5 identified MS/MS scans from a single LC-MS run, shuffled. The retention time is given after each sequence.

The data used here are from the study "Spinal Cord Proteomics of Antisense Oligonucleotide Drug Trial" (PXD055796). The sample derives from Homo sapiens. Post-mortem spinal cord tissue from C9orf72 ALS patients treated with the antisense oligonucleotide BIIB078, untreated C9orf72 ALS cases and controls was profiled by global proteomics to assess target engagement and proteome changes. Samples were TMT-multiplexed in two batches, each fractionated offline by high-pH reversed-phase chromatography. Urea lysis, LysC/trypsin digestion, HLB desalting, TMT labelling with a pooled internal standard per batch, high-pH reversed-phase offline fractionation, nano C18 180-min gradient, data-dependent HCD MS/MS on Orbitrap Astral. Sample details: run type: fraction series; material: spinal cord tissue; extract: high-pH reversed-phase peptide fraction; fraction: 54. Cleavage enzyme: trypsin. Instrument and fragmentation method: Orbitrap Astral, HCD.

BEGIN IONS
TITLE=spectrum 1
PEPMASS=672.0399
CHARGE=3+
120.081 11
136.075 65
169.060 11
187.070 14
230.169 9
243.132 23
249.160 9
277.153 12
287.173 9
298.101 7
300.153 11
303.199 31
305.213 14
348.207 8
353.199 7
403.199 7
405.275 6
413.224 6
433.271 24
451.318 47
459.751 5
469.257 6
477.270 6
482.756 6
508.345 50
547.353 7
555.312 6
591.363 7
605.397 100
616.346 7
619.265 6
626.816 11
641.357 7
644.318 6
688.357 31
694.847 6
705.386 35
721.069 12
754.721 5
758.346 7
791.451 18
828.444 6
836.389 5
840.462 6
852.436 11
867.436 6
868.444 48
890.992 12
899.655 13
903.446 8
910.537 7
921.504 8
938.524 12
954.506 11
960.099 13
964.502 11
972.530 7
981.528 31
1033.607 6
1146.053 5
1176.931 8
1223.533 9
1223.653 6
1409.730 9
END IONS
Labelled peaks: 451.32 [y1 +K(tmtpro)] | 508.35 [y2 +G] | 605.40 [y3 +P] | 303.20 [y3^2] | 791.45 [y5 +GE] | 433.27 [b1 +(tmtpro)-Q] | 705.39 [b3 +R(cit)D] | 353.20 [b3^2] | 868.44 [b4 +Y] | 981.53 [b5 +I] | 1223.65 [b7 +LE] | 1409.73 [b9 +GE] | 287.17 [b2-NH3^2] | 688.36 [b3-NH3] | 964.50 [b5-NH3] | 482.76 [b5-NH3^2] | 405.28 [a1] | 169.06 [internal-EG-H2O] | 187.07 [internal-EG] | 243.13 [internal-LE] | 249.16 [internal-YI-CO] | 277.15 [internal-YI] | 300.15 [internal-LEG] | 136.08 [Imm-Y] | 305.21 [intact tag]
Match: (tmtpro)-QR(cit)DYILEGEPGK(tmtpro) - 0.90
Recorded at 6.2 min

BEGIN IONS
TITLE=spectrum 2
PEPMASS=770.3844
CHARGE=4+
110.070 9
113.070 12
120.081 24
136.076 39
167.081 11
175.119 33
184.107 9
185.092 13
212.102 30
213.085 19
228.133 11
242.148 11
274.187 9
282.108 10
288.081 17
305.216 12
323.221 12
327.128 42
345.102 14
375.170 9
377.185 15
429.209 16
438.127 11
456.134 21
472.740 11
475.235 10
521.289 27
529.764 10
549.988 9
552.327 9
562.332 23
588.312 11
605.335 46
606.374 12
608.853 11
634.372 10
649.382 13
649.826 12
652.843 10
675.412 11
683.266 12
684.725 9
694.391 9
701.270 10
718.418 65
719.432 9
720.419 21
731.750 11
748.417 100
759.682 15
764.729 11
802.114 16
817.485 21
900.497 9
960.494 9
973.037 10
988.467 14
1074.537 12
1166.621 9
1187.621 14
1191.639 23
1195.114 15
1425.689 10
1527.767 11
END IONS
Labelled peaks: 175.12 [y1 +R] | 274.19 [y2 +V] | 605.34 [y5 +SSR(cit)] | 718.42 [y6 +L] | 817.49 [y7 +V] | 1191.64 [y10 +PNY] | 521.29 [b2 +(tmtpro)-TD] | 634.37 [b3 +L] | 748.42 [b4 +N] | 960.49 [b6 +PD] | 1074.54 [b7 +N] | 1187.62 [b8 +L] | 588.31 [y5-NH3] | 606.37 [a3] | 720.42 [a4] | 288.08 [internal-GDD] | 327.13 [internal-NPD] | 345.10 [internal-GGDD] | 136.08 [Imm-Y] | 305.22 [intact tag]
Match: (tmtpro)-TDLNPDNLQGGDDLDPNYVLSSR(cit)VR - 0.90
Recorded at 11.1 min

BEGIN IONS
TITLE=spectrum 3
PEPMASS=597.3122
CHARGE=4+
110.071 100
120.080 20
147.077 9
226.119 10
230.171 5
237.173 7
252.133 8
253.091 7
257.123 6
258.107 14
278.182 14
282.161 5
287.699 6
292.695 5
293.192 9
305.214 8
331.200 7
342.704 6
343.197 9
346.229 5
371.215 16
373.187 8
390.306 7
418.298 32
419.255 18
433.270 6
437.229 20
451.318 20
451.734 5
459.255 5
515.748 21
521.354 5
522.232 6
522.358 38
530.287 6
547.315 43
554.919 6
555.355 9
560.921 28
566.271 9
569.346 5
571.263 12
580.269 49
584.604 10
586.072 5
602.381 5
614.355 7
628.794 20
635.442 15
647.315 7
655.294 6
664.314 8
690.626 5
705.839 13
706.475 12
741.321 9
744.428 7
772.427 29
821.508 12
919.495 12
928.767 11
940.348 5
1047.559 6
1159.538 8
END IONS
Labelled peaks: 451.32 [y1 +K(tmtpro)] | 522.36 [y2 +A] | 635.44 [y3 +L] | 706.48 [y4 +A] | 821.51 [y5 +N(deam)] | 614.36 [y9^2] | 418.30 [b1 +(tmtpro)-I] | 555.36 [b2 +H] | 278.18 [b2^2] | 342.70 [b3^2 +E] | 371.22 [b4^2 +G] | 515.75 [b6^2 +C(cam)E] | 1159.54 [b7 +E] | 580.27 [b7^2] | 628.79 [b8^2 +P] | 664.31 [b9^2 +A] | 560.92 [b12^3 +THN(deam)] | 584.60 [b13^3 +A] | 571.26 [b7-H2O^2] | 705.84 [b10-H2O^2] | 390.31 [a1] | 253.09 [internal-HN(deam)] | 522.23 [internal-PATHN(deam)] | 110.07 [Imm-H] | 305.21 [intact tag]
Match: (tmtpro)-IHEGC(cam)EEPATHN(deam)ALAK(tmtpro) - 0.99
Recorded at 2.3 min

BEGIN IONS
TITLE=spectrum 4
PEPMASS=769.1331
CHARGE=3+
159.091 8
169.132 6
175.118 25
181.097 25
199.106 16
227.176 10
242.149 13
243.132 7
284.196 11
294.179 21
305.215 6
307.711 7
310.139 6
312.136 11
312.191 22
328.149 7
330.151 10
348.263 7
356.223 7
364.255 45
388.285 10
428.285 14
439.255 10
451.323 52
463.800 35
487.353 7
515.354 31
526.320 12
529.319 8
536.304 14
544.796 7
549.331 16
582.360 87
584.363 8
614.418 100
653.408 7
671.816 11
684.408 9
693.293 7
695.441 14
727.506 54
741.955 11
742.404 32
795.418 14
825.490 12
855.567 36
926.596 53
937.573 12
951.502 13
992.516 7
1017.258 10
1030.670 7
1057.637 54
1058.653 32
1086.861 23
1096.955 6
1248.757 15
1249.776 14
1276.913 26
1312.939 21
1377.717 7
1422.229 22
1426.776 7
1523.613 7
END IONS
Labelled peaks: 451.32 [y1 +K(tmtpro)] | 582.36 [y2 +M] | 695.44 [y3 +L] | 937.57 [y5 +IE] | 1248.76 [y8 +PTL] | 515.35 [b2 +(tmtpro)-PL] | 614.42 [b3 +V] | 727.51 [b4 +I] | 855.57 [b5 +Q] | 926.60 [b6 +A] | 1057.64 [b7 +M] | 487.35 [a2] | 181.10 [internal-PT-H2O] | 199.11 [internal-PT] | 227.18 [internal-LI] | 242.15 [internal-IQ] | 243.13 [internal-IE] | 294.18 [internal-PTL-H2O] | 312.14 [internal-MPT-H2O] | 312.19 [internal-PTL] | 330.15 [internal-MPT] | 305.22 [intact tag]
Match: (tmtpro)-PLVIQAMPTLIELMK(tmtpro) - 0.99
Recorded at 17.0 min

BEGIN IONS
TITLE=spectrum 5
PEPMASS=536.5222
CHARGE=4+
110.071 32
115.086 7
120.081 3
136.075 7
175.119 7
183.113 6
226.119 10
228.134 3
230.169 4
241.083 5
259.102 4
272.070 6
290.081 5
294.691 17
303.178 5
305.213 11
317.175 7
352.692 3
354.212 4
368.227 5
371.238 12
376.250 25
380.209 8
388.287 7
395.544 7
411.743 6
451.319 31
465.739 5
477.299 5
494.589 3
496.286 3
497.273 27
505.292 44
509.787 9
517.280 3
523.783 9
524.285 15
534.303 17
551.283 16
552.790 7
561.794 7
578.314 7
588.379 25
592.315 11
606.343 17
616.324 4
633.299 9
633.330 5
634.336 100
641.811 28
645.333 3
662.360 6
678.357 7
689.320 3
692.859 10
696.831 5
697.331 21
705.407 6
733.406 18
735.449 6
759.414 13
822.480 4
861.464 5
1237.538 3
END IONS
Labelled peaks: 451.32 [y1 +K(tmtpro)] | 588.38 [y2 +H] | 294.69 [y2^2] | 735.45 [y3 +F] | 368.23 [y3^2] | 822.48 [y4 +S] | 411.74 [y4^2] | 497.27 [y6^2 +GN] | 561.79 [y7^2 +E] | 641.81 [y8^2 +C(cam)] | 376.25 [b1 +(tmtpro)-A] | 505.29 [b2 +E] | 634.34 [b3 +E] | 733.41 [b4 +V] | 861.46 [b5 +Q] | 552.79 [y7-H2O^2] | 633.30 [y8-NH3^2] | 696.83 [y9-H2O^2] | 697.33 [y9-NH3^2] | 616.32 [b3-H2O] | 477.30 [a2] | 606.34 [a3] | 705.41 [a4] | 228.13 [internal-VQ] | 259.10 [internal-GNS] | 272.07 [internal-C(cam)E-H2O] | 290.08 [internal-C(cam)E] | 110.07 [Imm-H] | 120.08 [Imm-F] | 305.21 [intact tag]
Match: (tmtpro)-AEEVQC(cam)EGNSFHK(tmtpro) - 0.99
Recorded at 2.7 min